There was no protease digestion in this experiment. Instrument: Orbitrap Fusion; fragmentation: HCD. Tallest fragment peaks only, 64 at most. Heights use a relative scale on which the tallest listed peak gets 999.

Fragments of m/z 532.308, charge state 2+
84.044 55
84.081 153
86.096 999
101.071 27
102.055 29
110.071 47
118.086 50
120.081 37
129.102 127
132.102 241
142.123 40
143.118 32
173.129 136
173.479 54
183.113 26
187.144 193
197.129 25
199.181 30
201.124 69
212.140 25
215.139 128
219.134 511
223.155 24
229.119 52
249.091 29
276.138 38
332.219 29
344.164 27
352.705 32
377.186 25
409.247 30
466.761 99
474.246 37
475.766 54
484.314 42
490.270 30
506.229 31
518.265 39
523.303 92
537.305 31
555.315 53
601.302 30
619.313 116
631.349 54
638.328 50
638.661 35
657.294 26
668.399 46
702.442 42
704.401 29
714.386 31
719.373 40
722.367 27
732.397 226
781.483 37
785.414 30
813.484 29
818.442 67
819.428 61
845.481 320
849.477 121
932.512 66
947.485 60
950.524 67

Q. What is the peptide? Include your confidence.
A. ITM(ox)KELISL
How sure: 99%

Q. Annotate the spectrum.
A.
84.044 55 imm(E-H2O)
84.081 153 imm(K-NH3)
86.096 999 imm(L/I)
101.071 27 n/a
102.055 29 imm(E)
110.071 47 n/a
118.086 50 n/a
120.081 37 n/a
129.102 127 n/a
132.102 241 y1
142.123 40 n/a
143.118 32 n/a
173.129 136 n/a
173.479 54 n/a
183.113 26 n/a
187.144 193 a2
197.129 25 b2-H2O
199.181 30 n/a
201.124 69 y2-H2O
212.140 25 n/a
215.139 128 b2
219.134 511 y2
223.155 24 n/a
229.119 52 n/a
249.091 29 internal TM(ox)
276.138 38 internal M(ox)K
332.219 29 y3
344.164 27 b3-H2O
352.705 32 n/a
377.186 25 internal TM(ox)K
409.247 30 n/a
466.761 99 b8++
474.246 37 n/a
475.766 54 y8++
484.314 42 internal KELI
490.270 30 b4
506.229 31 internal TM(ox)KE
518.265 39 internal M(ox)KEL
523.303 92 precursor-H2O++
537.305 31 n/a
555.315 53 b5-CH4SO
601.302 30 b5-H2O
619.313 116 b5
631.349 54 n/a
638.328 50 n/a
638.661 35 n/a
657.294 26 n/a
668.399 46 b6-CH4SO
702.442 42 y6
704.401 29 a6
714.386 31 b6-H2O
719.373 40 n/a
722.367 27 n/a
732.397 226 b6
781.483 37 b7-CH4SO
785.414 30 n/a
813.484 29 n/a
818.442 67 n/a
819.428 61 n/a
845.481 320 b7
849.477 121 y7
932.512 66 b8
947.485 60 n/a
950.524 67 y8

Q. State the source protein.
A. tRNA (32-2'-O)-methyltransferase regulator THADA (THADA, Q6YHU6), residues 1186 to 1194.

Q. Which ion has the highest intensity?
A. The peak at m/z 86.096 comes from imm(L/I), that is, the immonium ion of leucine or isoleucine.

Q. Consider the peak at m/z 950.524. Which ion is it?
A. What appears at m/z 950.524 is y8, namely the last 8 residues (TMKELISL), charge 1+.

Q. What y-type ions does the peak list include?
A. y1, y2, y3, y6, y7 and y8.